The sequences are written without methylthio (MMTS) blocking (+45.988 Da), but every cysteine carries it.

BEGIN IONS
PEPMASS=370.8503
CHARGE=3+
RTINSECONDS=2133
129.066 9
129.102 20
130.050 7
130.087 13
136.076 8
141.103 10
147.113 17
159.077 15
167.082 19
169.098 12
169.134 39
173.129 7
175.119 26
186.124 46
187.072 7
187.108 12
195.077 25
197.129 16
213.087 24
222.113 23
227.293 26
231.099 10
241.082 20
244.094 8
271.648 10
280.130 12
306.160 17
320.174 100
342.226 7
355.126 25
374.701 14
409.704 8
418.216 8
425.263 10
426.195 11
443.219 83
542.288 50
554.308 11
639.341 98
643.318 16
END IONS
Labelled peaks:
  175.119 y1 +R
  306.160 y2 +M
  443.219 y3 +H
  222.113 y3++
  542.288 y4 +V
  271.648 y4++
  639.341 y5 +P
  320.174 y5++
  426.195 y3-NH3
  418.216 y7-NH3++
  241.082 b2-H2O
  355.126 b3-H2O
  231.099 a2
  169.134 internal VP-CO
  197.129 internal VP
  244.094 internal EN
Proposed sequence: EENVPVHMR
Confidence: secure, 99%
Also possible: none found
Mods: none; Elemental formula: C46H75N15O15S; Intensity explained: 60%; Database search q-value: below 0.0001; From protein: S-adenosyl-L-methionine-dependent methyltransferases superfamily protein (At1g24735, F4IAT4); Taxon: Arabidopsis thaliana

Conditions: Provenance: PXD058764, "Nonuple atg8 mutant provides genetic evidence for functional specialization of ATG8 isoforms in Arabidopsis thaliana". The material is from Arabidopsis thaliana. The sample: strain: Col-0; material: seedlings, 7-day-old; extract: streptavidin pull-down of biotinylated proteins, on-bead trypsin digest. Cleavage enzyme: trypsin. Fragment spectra were generated by HCD and measured on Orbitrap Exploris 480.